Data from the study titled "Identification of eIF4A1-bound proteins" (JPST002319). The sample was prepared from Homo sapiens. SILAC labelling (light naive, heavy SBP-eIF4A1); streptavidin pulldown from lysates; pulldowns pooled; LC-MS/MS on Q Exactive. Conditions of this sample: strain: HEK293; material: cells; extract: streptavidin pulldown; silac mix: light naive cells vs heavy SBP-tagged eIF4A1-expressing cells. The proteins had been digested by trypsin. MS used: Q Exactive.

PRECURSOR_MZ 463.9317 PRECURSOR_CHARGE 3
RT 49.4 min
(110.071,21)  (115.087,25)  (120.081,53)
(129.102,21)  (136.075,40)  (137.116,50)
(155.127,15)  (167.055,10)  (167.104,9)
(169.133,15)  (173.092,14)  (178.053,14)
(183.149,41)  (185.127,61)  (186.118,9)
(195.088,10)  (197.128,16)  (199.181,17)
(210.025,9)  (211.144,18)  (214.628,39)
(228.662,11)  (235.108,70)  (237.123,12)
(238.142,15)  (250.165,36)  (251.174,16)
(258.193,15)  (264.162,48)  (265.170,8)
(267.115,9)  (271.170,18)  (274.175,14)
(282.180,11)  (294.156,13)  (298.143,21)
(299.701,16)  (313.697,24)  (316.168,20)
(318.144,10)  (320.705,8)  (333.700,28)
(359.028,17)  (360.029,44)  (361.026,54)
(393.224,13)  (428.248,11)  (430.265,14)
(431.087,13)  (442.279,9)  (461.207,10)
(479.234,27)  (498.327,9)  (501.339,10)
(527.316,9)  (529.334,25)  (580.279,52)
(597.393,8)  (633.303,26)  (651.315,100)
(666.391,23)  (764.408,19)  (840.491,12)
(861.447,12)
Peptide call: K[Label:13C(6)15N(2)]HGVVPLATYMR[Label:13C(6)15N(4)] - very high, 99%
Theoretical neutral mass: 1388.7717 Da
Matched intensity: 34%
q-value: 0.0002
From protein: Large ribosomal subunit protein eL21 (RPL21, P46778)
Residues: 21-32
Taxon: Homo sapiens
Precursor neutral mass: 1388.773 Da
Assigned peaks:
  110.07 Imm-H
  136.08 Imm-Y
  185.13 y1
  265.17 b5²⁺
  274.18 b2
  282.18 internal-PLA
  294.16 internal-HGV
  313.70 b6²⁺
  316.17 y2
  393.22 internal-HGVV
  430.27 b4
  479.23 y3
  501.34 a5
  529.33 b5
  580.28 y4
  633.30 y5-H2O
  651.32 y5
  861.45 y7